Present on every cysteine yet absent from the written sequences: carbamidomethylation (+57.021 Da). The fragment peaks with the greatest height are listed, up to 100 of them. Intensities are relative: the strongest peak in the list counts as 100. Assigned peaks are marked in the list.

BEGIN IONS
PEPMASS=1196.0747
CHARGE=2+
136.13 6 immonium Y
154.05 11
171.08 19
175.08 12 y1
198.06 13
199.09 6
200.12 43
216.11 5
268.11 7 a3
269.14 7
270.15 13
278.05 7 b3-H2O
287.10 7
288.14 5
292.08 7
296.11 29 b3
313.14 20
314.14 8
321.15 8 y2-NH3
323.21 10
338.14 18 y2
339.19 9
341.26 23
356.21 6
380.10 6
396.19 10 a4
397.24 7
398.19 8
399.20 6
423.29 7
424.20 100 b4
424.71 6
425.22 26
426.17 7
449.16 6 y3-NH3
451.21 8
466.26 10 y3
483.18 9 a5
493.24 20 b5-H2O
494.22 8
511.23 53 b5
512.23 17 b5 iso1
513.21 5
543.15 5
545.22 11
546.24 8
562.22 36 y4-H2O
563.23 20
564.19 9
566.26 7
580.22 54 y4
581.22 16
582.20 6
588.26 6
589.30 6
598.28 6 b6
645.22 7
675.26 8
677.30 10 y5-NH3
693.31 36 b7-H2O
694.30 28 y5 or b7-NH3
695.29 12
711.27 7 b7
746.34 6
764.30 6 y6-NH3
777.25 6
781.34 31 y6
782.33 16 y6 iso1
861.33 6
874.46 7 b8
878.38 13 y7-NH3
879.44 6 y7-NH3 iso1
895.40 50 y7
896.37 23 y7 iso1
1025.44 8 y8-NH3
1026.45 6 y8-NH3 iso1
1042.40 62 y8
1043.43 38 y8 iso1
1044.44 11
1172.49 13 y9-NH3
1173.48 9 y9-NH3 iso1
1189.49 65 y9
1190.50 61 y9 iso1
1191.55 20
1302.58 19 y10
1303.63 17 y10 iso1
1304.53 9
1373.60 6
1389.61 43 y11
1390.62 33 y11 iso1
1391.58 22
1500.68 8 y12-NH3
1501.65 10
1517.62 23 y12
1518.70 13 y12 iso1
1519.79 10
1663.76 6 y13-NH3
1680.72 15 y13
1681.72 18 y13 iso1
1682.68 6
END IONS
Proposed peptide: (-17.03)-QIAQSSLYQSLFFNSNNQYR 99%
PTMs: cyclisation to pyroglutamate on the N-terminus
Molecular formula: C107H155N29O34
Calculated mass: 2390.1291 Da
Error: +2.4 ppm
Intensity explained: 67%
Backbone bonds with an ion: 16 of 19
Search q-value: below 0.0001
Species: Trichodesmium erythraeum
Residues the ladder does not order: Q1-A3, S15-N16

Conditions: Taxonomy: Trichodesmium erythraeum IMS101. Proteolytic enzyme: trypsin. The experiment used Orbitrap Fusion as its mass spectrometer. Expect fragment mass errors of up to 0.5 m/z.